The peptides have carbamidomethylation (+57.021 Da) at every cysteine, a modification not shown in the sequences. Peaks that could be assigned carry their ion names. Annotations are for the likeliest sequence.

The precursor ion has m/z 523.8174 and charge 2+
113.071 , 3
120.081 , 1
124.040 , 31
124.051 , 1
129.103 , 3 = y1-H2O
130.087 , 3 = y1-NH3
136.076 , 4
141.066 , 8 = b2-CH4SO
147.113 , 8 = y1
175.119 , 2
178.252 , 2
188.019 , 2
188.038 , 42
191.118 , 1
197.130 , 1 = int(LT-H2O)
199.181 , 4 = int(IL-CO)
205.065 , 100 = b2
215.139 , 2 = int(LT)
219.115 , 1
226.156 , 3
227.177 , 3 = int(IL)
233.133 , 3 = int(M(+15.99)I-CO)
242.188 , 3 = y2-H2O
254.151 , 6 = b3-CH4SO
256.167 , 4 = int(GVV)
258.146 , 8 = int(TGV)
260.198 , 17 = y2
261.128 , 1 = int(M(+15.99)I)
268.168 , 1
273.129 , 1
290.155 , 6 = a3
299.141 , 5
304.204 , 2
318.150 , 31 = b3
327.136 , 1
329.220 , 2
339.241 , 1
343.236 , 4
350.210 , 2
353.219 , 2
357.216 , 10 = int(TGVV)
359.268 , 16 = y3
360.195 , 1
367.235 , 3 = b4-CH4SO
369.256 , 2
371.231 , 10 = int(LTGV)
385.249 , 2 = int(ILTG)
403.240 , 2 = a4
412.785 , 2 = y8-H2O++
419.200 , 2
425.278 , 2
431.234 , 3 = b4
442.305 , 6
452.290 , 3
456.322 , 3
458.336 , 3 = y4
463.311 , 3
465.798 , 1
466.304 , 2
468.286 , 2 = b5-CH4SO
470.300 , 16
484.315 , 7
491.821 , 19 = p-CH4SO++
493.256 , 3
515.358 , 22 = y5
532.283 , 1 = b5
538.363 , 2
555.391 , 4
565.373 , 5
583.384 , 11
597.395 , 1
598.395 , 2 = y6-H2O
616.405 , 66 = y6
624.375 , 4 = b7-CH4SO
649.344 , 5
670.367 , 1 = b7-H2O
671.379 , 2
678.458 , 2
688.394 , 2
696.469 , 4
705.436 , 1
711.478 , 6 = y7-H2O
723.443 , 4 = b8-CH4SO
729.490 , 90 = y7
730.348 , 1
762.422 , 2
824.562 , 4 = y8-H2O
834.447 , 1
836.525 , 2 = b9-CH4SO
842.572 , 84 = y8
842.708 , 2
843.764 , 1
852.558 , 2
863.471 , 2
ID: GM(+15.99)ILTGVVLK - 99%
Calculated monoisotopic mass: 1045.6206 Da | Precursor mass error: -0.3 ppm | Protein match: Small ribosomal subunit protein uS17 (rps-11, Q20206) | Position in protein: 67-76 | Measured neutral mass: 1045.620 Da | Stretches of unproven order: G1-M2

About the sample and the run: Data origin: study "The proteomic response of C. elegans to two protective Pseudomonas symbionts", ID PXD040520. The sample was taken from Caenorhabditis elegans. Sample conditions: material: whole body; genotype: wild type; treatment: Pseudomonas lurida MYb11; time: 12 h post L4 (young adult); medium: peptone-free medium plates. The proteins underwent trypsin digestion. Instrument and fragmentation method: Orbitrap Fusion Lumos, HCD.